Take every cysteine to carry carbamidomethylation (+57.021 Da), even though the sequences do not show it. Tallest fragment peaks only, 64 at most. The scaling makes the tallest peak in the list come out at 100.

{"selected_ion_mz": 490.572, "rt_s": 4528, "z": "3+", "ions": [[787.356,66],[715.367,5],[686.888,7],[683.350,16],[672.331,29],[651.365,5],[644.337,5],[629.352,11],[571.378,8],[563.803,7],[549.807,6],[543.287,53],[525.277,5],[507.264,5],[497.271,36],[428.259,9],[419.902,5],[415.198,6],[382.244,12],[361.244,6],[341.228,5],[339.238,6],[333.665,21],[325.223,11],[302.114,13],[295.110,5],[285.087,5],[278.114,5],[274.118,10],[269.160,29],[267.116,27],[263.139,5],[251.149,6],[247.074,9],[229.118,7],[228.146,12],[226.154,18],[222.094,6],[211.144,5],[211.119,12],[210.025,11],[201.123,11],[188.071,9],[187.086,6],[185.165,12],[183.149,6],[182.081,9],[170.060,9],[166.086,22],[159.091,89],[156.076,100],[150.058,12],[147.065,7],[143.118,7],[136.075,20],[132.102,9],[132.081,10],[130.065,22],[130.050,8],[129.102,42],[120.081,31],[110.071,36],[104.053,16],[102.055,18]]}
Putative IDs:
1. ARISDEDWDIIH - secure, 99%
Formula: C64H96N18O22
Bond coverage: 10 of 11
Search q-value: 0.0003
Source protein: Peroxisomal multifunctional enzyme type 2 (HSD17B4, P51659)
Position in protein: 109-120
Species: Homo sapiens
Specificity: one end was not made by the enzyme
Residues whose order the peaks leave open: A1-R2
Fragment assignments: {"Imm-E": 102.055, "Imm-H": 110.071, "y1": 156.076, "Imm-W": 159.091, "int IS": 201.123, "b2-NH3": 211.119, "b2": 228.146, "int DI": 229.118, "y2-H2O": 251.149, "b5-H2O++": 263.139, "y2": 269.160, "int DW-CO": 274.118, "int DW": 302.114, "b3": 341.228, "y3": 382.244, "int WDI": 415.198, "b4": 428.259, "y4": 497.271, "b5-H2O": 525.277, "b5": 543.287, "a6": 644.337, "b6": 672.331, "y5": 683.350, "b7": 787.356}

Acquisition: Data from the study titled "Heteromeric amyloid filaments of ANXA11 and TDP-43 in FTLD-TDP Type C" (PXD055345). Species: Homo sapiens. Sample conditions: material: prefrontal cortex, sarkosyl-insoluble filament extract; clinical group: FTLD-TDP type C; extract: sarkosyl-insoluble, chymotrypsin digest; fraction: 1. The protease here was chymotrypsin. Fragment spectra were generated by HCD and measured on Q Exactive Plus.